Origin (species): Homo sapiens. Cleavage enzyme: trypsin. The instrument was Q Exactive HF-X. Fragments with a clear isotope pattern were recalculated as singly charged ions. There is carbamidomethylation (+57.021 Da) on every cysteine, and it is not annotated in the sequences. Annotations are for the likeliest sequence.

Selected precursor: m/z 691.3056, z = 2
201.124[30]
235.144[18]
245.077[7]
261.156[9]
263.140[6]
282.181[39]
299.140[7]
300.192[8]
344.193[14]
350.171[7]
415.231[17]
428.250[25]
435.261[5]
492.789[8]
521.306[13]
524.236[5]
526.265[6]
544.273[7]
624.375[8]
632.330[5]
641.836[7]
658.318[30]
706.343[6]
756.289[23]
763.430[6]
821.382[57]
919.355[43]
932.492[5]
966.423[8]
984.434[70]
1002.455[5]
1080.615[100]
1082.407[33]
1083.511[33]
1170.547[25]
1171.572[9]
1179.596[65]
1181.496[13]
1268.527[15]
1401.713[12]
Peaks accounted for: 261.156 y3 | 756.289 y7 | 919.355 y8 | 1082.407 y9 | 1181.496 y10 | 1268.527 y11 | 201.124 b2 | 300.192 b3 | 344.193 y4-H3PO4 | 415.231 y5-H3PO4 | 544.273 y6-H3PO4 | 658.318 y7-H3PO4 | 821.382 y8-H3PO4 | 984.434 y9-H3PO4 | 1083.511 y10-H3PO4 | 1170.547 y11-H3PO4 | 282.181 b3-H2O | 235.144 int VY-CO | 263.140 int VY | 350.171 int SVY
Interpretation: ISVYYNEAT(ph)GGK - 99%
Formula: C58H89N14O23P | Theoretical neutral mass: 1380.5963 Da | Matched intensity: 62% | Bonds covered: 6 of 11 | Protein: Tubulin beta chain (TUBB, P07437) | Residues: 47-58 | Neutral mass: 1380.597 Da | Residues the ladder does not order: N6-T9, G10-K12